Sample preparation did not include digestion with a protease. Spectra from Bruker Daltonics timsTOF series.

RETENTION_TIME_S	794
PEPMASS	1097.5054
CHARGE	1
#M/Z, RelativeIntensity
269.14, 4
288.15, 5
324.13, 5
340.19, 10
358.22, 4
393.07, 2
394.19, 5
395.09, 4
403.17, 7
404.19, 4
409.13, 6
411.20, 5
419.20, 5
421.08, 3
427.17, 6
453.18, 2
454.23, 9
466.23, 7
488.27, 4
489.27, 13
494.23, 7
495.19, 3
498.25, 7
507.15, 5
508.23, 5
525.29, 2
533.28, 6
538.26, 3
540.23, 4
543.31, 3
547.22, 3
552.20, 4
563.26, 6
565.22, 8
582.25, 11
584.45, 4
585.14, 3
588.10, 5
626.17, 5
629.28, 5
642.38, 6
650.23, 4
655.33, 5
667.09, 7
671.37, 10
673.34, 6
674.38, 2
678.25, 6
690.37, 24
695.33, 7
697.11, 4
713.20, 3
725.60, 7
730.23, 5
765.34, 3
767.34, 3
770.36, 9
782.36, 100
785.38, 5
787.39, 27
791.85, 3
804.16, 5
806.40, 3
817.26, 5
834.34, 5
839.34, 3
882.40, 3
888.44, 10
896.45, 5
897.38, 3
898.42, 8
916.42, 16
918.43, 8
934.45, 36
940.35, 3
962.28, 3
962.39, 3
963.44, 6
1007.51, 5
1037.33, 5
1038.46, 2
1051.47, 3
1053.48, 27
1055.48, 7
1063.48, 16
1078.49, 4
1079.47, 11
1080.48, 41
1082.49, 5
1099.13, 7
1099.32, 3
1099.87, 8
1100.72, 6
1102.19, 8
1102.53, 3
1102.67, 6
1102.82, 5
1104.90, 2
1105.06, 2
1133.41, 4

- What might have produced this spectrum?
    VTDSIRDEY (prob. 0.99)

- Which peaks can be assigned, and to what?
  782.36 -> y6, 1080.48 -> precursor-NH3, 787.39 -> b7, 916.42 -> b8, 1079.47 -> precursor-H2O, 582.25 -> y4, 888.44 -> a8, 770.36 -> b7-NH3, 898.42 -> b8-H2O, 565.22 -> y4-NH3, 403.17 -> b4, 695.33 -> y5, 498.25 -> b5-H2O, 655.33 -> b6-NH3, 288.15 -> a3, 897.38 -> y7, 765.34 -> y6-NH3

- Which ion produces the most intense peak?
  m/z 782.36: y6, the last 6 residues (SIRDEY), charge 1+.